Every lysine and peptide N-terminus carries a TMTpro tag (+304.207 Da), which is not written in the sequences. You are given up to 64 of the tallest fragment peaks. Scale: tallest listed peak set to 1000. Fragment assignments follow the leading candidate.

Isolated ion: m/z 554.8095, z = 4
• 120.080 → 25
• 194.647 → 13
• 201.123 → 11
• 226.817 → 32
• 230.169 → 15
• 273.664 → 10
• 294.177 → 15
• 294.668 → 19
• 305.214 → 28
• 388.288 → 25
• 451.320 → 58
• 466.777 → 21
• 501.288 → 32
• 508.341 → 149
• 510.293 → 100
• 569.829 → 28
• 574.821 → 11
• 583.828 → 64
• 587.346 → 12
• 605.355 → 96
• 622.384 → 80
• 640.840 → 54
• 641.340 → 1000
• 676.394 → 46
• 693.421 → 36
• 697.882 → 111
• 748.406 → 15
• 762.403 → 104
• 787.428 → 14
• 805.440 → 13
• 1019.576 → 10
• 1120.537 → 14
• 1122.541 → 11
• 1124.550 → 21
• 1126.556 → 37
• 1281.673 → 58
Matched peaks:
451.32: y(1) +K
508.34: y(2) +G
622.38: y(3) +N
693.42: y(4) +A
466.78: b(6)++
1019.58: b(7) +S
510.29: b(7)++
583.83: b(8)++ +F
1281.67: b(9) +D
641.34: b(9)++
697.88: b(10)++ +I
762.40: b(11)++ +E
605.36: y(3)-NH3
676.39: y(4)-NH3
805.44: y(5)-NH3
501.29: b(7)-H2O++
574.82: b(8)-H2O++
120.08: immonium F
305.21: cleaved tag
Suggested sequence: LRGETASFDIEANGK - near certain
Modifications: only the fixed ones; Formula: C84[13C]14H160N22[15N]4O31; Error: -0.2 ppm; Intensity explained: 86%; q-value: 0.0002; Neutral mass: 2215.209 Da; Order not fixed by the main ion series: L1-A6

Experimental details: enzyme=trypsin. MS instrument: Orbitrap Fusion Lumos.